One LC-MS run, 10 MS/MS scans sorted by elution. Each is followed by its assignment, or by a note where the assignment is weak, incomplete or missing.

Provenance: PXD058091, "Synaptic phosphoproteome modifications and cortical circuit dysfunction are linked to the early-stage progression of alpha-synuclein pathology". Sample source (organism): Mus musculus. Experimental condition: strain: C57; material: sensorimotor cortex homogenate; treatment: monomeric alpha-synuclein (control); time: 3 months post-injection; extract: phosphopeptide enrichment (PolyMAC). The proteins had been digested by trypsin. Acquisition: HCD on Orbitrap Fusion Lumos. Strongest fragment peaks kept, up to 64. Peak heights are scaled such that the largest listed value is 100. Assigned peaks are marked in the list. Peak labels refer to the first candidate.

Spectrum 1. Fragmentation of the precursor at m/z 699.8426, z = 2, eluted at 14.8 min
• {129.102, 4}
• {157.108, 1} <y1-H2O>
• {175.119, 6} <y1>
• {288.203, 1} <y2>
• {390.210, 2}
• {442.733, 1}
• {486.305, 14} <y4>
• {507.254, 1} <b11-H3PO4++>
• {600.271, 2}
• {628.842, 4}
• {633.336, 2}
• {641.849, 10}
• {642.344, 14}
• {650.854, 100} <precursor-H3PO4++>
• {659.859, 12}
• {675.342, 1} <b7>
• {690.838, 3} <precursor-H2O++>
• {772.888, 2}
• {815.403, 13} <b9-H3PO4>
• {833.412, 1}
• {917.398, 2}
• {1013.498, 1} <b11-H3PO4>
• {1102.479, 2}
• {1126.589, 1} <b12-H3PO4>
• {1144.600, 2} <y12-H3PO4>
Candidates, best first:
* RTATSASAS[Phospho]PTLR (confidence 0.85)
Matched intensity: 71% | Backbone bonds with an ion: 4 of 12 | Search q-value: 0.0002 | Protein's organism: Mus musculus | Order taken from the database: R1-S7, A8-S9, P10-T11

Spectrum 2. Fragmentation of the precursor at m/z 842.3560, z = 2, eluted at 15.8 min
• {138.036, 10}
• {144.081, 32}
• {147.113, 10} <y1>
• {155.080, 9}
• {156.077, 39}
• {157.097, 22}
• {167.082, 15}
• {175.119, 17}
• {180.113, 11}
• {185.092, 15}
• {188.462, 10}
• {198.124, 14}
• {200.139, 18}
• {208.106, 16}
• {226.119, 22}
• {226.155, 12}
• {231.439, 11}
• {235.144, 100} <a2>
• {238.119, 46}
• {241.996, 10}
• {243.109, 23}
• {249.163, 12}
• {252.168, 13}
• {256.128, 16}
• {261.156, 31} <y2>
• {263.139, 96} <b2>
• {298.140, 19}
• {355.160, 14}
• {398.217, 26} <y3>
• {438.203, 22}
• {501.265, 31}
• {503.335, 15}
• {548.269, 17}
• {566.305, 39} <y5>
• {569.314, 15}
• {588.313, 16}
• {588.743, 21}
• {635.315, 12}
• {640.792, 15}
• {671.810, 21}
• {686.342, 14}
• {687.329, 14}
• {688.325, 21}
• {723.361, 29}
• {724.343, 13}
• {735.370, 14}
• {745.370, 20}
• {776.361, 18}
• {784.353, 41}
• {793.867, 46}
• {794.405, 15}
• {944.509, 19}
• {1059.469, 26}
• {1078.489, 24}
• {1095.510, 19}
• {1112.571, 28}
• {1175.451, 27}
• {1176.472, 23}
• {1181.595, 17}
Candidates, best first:
* VYISS[Phospho]PHSS[Phospho]PAHNK (confidence 0.50)
* VYIS[Phospho]SPHSS[Phospho]PAHNK (confidence 0.15)
* VYIS[Phospho]S[Phospho]PHSSPAHNK (confidence 0.10)
* VYISSPHS[Phospho]S[Phospho]PAHNK (confidence 0.10)
The site of the modification is ambiguous.
Protein's organism: Mus musculus

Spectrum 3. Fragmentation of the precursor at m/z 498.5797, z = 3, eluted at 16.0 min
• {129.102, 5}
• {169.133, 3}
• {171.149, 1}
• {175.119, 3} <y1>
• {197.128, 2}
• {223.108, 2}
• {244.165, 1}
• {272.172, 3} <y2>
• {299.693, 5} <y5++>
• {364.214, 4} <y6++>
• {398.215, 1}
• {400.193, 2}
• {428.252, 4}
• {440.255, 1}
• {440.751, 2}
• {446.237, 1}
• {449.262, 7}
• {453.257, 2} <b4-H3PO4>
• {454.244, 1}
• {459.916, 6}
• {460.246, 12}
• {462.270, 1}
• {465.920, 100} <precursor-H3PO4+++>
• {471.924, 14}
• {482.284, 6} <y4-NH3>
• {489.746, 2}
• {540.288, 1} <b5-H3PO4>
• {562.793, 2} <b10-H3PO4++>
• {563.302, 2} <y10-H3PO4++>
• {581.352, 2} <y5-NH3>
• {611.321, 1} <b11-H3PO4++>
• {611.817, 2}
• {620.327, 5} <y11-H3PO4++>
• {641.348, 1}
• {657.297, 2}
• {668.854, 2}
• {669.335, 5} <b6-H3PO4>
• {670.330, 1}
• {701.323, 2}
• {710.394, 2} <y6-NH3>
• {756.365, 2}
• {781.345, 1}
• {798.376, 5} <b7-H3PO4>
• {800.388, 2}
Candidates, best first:
* RNLS[Phospho]SEEVARPR (confidence 0.65)
* RNLSS[Phospho]EEVARPR (confidence 0.35)
The site of the modification is ambiguous.
Protein's organism: Mus musculus

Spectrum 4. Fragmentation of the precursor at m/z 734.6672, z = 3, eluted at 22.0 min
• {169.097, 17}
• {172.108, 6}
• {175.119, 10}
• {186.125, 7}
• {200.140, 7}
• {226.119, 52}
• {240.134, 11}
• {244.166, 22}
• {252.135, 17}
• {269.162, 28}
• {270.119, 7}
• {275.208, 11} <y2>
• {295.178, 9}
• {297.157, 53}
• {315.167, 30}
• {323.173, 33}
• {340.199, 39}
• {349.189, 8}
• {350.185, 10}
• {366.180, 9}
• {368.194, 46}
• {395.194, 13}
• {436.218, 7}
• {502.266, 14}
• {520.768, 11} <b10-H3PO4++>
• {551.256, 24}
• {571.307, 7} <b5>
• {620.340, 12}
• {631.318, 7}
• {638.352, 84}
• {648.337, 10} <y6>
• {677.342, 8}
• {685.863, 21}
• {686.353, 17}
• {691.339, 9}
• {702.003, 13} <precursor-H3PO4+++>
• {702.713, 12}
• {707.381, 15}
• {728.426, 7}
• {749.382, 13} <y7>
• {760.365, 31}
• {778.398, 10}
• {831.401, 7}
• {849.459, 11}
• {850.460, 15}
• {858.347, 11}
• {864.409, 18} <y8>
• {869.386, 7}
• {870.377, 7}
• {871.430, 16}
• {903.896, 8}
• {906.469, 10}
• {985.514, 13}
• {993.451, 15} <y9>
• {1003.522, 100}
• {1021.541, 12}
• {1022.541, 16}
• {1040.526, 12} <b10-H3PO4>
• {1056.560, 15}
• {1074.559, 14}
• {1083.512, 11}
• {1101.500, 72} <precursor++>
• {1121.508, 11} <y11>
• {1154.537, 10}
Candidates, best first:
* KLEEALS[Phospho]TEGAEDTGNSDKK (confidence 0.55)
* KLEEALST[Phospho]EGAEDTGNSDKK (confidence 0.30)
The site of the modification is ambiguous.
Protein's organism: Mus musculus

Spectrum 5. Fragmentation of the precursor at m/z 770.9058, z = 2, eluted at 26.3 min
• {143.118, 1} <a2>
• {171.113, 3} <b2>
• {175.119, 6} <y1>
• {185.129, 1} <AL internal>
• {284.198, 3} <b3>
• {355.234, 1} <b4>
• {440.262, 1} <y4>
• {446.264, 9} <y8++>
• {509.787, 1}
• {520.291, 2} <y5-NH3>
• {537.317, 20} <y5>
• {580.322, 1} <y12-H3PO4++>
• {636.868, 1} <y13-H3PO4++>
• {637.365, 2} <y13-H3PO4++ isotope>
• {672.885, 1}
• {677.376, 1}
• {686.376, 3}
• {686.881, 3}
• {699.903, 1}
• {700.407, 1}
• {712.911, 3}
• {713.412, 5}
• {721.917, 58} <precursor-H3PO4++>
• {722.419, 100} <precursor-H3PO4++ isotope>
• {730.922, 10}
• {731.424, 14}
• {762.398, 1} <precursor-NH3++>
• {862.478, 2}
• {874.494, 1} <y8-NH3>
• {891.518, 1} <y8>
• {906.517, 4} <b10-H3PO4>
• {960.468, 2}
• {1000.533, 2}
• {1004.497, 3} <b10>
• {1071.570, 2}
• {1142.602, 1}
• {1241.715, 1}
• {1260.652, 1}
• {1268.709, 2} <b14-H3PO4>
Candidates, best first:
* VALAAGS[Phospho]PTRPPPAR (confidence 0.99)
Matched intensity: 80% | Backbone bonds with an ion: 7 of 14 | Protein's organism: Mus musculus | Order taken from the database: V1-A2, A5-S7, P8-R10, P12-A14

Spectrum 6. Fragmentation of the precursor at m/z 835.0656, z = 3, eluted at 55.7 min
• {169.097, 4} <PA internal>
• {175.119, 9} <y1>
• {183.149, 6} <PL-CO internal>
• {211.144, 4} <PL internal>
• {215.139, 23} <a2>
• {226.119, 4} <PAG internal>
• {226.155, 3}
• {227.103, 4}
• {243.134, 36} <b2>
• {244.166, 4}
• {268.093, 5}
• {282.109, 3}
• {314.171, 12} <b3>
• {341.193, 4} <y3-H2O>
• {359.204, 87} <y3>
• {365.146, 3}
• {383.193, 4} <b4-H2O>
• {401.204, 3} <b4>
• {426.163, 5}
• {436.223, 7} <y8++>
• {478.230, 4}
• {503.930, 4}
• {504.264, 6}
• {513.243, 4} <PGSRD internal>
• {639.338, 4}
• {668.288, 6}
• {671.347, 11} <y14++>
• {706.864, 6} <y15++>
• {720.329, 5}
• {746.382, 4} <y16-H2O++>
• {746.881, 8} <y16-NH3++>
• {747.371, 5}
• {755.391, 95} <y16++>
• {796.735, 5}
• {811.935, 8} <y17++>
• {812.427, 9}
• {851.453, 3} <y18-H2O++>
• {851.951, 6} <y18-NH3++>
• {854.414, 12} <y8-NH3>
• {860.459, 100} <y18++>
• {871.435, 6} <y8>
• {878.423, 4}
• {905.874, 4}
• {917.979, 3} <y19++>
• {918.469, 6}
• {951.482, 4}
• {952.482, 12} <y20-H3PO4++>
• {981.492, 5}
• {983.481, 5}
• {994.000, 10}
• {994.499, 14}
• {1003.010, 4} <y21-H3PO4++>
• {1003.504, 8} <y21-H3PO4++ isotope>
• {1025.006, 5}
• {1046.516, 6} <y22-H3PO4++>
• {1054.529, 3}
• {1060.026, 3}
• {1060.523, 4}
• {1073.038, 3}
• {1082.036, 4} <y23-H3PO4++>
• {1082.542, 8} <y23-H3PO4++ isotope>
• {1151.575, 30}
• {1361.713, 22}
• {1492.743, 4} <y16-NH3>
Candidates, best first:
* LEASTS[Phospho]DPLPAGGGSVLPGSRDPSR (confidence 0.95)
Matched intensity: 72% | Backbone bonds with an ion: 12 of 24 | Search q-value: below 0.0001 | Protein's organism: Mus musculus | Order taken from the database: L1-E2, T5-S6, G12-L17, P18-D22, P23-S24

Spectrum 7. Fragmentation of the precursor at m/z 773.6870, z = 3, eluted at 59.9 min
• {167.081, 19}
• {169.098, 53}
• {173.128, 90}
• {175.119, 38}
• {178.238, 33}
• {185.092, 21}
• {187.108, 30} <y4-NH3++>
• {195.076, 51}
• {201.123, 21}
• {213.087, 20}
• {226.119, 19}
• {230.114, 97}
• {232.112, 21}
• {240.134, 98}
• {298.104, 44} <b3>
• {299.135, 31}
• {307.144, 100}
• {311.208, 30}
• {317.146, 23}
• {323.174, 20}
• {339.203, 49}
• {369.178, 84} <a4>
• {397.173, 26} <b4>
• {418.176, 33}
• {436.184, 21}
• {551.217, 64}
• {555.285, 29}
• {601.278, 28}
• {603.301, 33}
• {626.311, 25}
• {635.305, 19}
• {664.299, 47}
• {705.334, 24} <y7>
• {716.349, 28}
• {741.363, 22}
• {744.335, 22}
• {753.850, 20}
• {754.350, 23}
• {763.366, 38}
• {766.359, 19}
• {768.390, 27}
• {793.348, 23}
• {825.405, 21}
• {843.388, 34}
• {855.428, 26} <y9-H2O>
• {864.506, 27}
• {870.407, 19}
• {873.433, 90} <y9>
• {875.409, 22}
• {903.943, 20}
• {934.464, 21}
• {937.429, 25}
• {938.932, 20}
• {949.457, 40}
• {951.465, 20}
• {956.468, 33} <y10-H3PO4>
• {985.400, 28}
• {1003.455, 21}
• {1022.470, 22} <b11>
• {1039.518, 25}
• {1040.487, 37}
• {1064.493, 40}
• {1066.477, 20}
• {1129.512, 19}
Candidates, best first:
* [Gln->pyro-Glu]-QADVPAAVTDAAATT[Phospho]PAAEDAATK (confidence 0.85)
* [Gln->pyro-Glu]-QADVPAAVTDAAAT[Phospho]TPAAEDAATK (confidence 0.05)
The site of the modification is ambiguous.
Matched intensity: 17% | Backbone bonds with an ion: 5 of 23 | Protein's organism: Mus musculus | Order taken from the database: Q1-D3, P5-A11, A12-T15, P16-A17, A18-K24

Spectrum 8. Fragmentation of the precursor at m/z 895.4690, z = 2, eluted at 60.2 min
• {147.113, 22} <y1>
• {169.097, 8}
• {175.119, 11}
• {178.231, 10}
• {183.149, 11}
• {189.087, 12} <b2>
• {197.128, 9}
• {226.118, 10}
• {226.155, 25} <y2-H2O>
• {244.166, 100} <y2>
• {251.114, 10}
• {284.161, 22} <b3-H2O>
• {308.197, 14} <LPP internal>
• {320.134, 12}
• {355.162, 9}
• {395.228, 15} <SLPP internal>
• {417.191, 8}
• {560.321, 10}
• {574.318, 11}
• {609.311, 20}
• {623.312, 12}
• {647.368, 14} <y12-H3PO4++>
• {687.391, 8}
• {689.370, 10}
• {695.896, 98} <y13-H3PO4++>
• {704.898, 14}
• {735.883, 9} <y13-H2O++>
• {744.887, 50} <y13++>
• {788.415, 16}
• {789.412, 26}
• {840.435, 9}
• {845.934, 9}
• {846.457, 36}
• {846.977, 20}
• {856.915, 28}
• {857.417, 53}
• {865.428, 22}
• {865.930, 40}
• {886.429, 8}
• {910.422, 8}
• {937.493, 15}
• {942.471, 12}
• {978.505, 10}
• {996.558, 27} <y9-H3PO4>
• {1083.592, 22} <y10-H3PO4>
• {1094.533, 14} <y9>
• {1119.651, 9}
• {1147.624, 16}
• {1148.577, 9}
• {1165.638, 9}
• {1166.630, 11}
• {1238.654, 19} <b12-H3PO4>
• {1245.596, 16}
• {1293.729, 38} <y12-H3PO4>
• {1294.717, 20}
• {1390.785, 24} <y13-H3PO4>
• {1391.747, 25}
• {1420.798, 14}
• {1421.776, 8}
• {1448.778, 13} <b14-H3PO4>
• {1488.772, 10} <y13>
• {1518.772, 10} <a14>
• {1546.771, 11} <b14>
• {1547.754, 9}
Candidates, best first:
* TSLPPISPGRYS[Phospho]PIPK (confidence 0.98)
Matched intensity: 47% | Backbone bonds with an ion: 5 of 15 | Protein's organism: Mus musculus | Order taken from the database: T1-S2, P4-S7, P8-I14

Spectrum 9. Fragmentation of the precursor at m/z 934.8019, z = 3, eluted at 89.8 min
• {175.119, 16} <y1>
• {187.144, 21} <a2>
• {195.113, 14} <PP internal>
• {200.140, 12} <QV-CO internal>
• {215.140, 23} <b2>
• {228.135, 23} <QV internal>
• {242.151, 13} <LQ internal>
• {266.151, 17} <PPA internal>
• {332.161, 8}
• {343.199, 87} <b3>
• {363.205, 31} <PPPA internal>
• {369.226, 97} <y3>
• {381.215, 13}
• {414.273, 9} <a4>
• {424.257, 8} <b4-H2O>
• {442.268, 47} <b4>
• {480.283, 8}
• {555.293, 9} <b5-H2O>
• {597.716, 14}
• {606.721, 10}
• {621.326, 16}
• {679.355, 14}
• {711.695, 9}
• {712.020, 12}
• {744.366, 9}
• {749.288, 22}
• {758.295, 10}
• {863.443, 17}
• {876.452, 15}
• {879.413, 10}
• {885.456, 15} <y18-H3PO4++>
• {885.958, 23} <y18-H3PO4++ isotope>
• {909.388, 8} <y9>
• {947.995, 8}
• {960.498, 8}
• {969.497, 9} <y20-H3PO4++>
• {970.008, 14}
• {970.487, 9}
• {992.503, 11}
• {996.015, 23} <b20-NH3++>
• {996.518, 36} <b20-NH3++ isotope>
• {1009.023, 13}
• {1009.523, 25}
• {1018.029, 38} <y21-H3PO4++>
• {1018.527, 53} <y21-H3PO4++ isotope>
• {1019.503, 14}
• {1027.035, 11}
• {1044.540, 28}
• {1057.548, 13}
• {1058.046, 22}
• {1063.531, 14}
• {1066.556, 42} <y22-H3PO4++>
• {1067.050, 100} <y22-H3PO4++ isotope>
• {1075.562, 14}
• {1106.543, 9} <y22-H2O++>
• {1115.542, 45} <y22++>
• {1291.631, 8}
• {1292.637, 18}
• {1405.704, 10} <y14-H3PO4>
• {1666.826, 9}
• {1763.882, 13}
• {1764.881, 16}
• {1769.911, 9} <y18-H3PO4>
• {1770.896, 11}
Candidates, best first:
* TLQVMPPPAPGPLLASWHGGTGTS[Phospho]PPR (confidence 0.55)
* TLQVMPPPAPGPLLASWHGGT[Phospho]GTSPPR (confidence 0.15)
* TLQVMPPPAPGPLLASWHGGTGT[Phospho]SPPR (confidence 0.10)
* TLQVMPPPAPGPLLAS[Phospho]WHGGTGTSPPR (confidence 0.10)
The site of the modification is ambiguous.
Protein's organism: Mus musculus

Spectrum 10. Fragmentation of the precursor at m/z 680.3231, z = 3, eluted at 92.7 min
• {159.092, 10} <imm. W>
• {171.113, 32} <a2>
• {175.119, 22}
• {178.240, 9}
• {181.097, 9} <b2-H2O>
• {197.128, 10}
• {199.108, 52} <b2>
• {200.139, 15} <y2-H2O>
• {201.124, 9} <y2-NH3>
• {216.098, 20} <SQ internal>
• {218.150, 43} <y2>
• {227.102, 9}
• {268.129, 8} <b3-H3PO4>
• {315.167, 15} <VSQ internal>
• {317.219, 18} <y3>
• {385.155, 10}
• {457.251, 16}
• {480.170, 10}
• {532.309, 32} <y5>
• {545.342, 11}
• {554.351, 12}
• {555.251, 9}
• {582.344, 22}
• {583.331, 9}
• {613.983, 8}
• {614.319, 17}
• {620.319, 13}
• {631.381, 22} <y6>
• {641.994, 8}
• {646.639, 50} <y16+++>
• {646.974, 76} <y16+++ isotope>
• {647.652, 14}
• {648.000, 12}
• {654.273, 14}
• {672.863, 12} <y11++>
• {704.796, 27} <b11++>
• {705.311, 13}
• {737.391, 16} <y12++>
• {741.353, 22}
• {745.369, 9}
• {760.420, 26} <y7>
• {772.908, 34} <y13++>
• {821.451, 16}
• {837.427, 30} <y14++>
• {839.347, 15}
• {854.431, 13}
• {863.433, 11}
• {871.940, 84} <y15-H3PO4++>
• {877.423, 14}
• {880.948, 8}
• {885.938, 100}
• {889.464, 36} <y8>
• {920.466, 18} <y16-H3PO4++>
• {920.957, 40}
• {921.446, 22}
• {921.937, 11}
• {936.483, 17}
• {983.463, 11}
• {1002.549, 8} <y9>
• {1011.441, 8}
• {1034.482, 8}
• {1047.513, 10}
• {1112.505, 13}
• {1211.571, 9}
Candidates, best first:
* TPS[Phospho]EAERWLEEVSQVAK (confidence 0.90)
* T[Phospho]PSEAERWLEEVSQVAK (confidence 0.10)
The site of the modification is ambiguous.
Matched intensity: 54% | Backbone bonds with an ion: 13 of 16 | Protein's organism: Mus musculus | Order taken from the database: R7-W8, S13-Q14, A16-K17